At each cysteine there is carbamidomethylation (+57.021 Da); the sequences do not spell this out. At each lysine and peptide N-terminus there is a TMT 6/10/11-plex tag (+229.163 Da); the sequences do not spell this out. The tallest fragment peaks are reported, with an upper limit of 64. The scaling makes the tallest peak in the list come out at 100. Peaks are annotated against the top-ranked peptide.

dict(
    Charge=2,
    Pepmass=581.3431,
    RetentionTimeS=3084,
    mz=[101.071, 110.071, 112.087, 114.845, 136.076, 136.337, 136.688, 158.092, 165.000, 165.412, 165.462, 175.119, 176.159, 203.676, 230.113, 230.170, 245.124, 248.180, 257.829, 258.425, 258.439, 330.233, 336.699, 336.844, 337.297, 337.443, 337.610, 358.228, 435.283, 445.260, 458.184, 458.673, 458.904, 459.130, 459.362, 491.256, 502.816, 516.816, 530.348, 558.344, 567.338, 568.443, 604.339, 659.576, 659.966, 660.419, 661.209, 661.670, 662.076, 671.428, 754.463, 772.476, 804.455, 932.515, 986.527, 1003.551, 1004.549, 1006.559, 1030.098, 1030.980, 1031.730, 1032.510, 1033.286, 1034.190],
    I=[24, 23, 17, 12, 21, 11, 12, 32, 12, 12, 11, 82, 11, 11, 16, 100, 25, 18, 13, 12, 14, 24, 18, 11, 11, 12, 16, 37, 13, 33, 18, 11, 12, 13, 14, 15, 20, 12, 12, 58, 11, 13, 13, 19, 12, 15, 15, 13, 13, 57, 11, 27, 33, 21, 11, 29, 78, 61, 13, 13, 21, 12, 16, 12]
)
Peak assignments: Q immonium (101.071), R-NH3 immonium (112.087), y1-NH3 (158.092), y1 (175.119), cleaved tag (230.170), y2-NH3 (245.124), a1 (330.233), b1 (358.228), b2 (445.260), y4 (491.256), a3 (530.348), b3 (558.344), y5 (604.339), b4 (671.428), b5-H2O (754.463), b5 (772.476), y7 (804.455)
Putative peptide: QSLLTQSR
Probability: 99%
PTMs: only the fixed ones; Formula: C46[13C]4H89N14[15N]O16; Calculated monoisotopic mass: 1160.6716 Da; Bonds covered: 6 of 7; Species: Mus musculus

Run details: Biological source: Mus musculus. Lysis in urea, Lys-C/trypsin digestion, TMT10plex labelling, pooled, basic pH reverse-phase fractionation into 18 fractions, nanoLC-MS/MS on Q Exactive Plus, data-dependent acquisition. Experimental condition: material: primary lung fibroblasts; tmt channels: control, hypoosmotic, hyperosmotic, low temperature, high temperature (duplicates) mixed in one run. The proteins were cleaved with trypsin. The fragmentation method was HCD.